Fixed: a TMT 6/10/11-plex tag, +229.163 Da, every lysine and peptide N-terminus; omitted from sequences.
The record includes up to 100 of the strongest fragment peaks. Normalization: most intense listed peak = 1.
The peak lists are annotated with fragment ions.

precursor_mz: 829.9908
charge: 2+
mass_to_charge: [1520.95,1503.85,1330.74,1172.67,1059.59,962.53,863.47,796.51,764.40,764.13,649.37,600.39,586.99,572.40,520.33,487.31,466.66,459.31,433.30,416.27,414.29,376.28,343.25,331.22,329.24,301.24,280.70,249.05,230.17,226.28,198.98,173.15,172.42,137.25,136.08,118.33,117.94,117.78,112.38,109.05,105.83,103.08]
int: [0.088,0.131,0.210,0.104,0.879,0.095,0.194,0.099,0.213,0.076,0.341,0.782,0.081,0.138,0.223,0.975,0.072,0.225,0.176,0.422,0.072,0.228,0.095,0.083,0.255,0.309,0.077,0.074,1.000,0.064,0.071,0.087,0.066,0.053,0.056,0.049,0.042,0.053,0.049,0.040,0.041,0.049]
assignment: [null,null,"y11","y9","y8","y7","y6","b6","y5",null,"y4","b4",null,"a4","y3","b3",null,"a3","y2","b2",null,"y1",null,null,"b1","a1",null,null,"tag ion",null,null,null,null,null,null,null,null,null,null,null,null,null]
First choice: VSALPVVDESGK (0.99)
Modifications: only the fixed ones; Molecular formula: C68[13C]8H129N15[15N]2O23; Monoisotopic mass: 1657.9656 Da; Error: +0.9 ppm; Bonds covered: 11 of 11; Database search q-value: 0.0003; Species: Canis lupus; Precursor neutral mass: 1657.967 Da

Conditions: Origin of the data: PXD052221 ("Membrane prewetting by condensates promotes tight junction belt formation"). Sample from Canis lupus familiaris. Time-resolved APEX2 proximity proteomics of ZO-1 in MDCK-II cells after a calcium switch, to follow how tight junction composition changes during belt assembly. Samples are compared with the calcium-depleted state (time zero) using TMT10plex labelling. Sample conditions: strain: MDCK-II. Digest: trypsin. MS instrument: Orbitrap Fusion Lumos.